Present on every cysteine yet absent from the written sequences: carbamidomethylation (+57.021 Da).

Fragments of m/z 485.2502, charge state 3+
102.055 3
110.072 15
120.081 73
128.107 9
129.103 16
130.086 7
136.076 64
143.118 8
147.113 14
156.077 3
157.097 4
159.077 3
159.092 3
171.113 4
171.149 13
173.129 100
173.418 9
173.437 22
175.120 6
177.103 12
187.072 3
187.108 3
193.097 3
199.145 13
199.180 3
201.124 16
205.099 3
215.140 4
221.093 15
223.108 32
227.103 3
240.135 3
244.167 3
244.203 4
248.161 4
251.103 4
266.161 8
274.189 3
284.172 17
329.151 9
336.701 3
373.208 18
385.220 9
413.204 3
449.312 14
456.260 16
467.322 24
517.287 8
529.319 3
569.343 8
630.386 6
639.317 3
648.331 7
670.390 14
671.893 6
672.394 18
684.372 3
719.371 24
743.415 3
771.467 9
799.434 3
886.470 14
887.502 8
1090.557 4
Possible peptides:
- SIYGFSETIATHK [almost certain, 99%]
Modifications: none
Mass error: +2.7 ppm
Order not fixed by the main ion series: S1-I2, G4-F5
Explained peaks: imm(E) (102.055), imm(H) (110.072), imm(F) (120.081), y1-H2O+ (129.103), y1-NH3+ (130.086), imm(Y) (136.076), y1+ (147.113), a2+ (173.129), GF-CO internal (177.103), YG-CO internal (193.097), b2+ (201.124), GF internal (205.099), TI internal (215.140), YG internal (221.093), y2-H2O+ (266.161), y2+ (284.172), y3+ (385.220), y4+ (456.260), y5+ (569.343), y6+ (670.390), y7+ (799.434), y8+ (886.470), y10+ (1090.557)

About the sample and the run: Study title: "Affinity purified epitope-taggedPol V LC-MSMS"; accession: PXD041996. The sample analysed here came from Arabidopsis thaliana. The sample: strain: T87 cell line; material: cultured cells; genotype: stably expressing 3xFLAG-10xHis-NRPE1 and GFP; extract: anti-FLAG affinity purified Pol V complex; medium: JPL3 medium. Enzymatic digestion was performed using trypsin. Fragmentation: HCD; instrument: Q Exactive.